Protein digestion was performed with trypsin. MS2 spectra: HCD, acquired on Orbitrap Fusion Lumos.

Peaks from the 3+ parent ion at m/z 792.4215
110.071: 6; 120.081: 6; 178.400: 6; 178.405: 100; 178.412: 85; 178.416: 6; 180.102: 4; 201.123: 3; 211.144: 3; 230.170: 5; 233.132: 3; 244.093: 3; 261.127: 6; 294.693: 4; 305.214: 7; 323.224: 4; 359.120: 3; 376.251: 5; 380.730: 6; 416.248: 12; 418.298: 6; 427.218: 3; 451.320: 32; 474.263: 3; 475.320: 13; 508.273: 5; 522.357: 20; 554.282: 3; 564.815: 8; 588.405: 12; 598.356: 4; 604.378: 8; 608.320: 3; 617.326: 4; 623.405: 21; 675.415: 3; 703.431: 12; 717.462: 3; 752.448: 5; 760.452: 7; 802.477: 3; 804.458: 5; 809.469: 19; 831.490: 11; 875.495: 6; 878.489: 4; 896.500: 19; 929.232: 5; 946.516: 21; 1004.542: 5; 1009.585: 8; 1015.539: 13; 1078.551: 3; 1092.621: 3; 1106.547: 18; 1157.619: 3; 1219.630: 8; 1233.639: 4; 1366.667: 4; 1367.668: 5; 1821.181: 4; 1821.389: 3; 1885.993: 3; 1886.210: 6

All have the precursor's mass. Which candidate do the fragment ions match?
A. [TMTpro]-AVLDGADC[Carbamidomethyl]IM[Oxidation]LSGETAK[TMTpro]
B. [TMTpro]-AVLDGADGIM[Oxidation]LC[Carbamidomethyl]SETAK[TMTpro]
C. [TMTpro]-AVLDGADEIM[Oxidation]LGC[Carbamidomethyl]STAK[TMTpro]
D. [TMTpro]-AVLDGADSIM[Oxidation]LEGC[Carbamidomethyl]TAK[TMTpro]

A, peptide [TMTpro]-AVLDGADC[Carbamidomethyl]IM[Oxidation]LSGETAK[TMTpro]. The b and y ions that match come to 17 for A, 11 for B, 10 for C and 10 for D.

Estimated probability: 0.99
Assigned peaks:
451.320,y(1)
946.516,b(7)
623.405,y(3)
522.357,y(2)
896.500,y(6)
809.469,y(5)
1106.547,b(8)
475.320,b(2)
703.431,b(4)
588.405,b(3)
831.490,b(6)
1009.585,y(7)
1219.630,b(9)
305.214,cleaved tag
760.452,b(5)
376.251,b(1)
752.448,y(4)
1367.668,b(10) M+1
878.489,y(6)-H2O
1366.667,b(10)
1078.551,a(8)
1092.621,y(8)-CH4SO
244.093,internal DGA
359.120,internal DGAD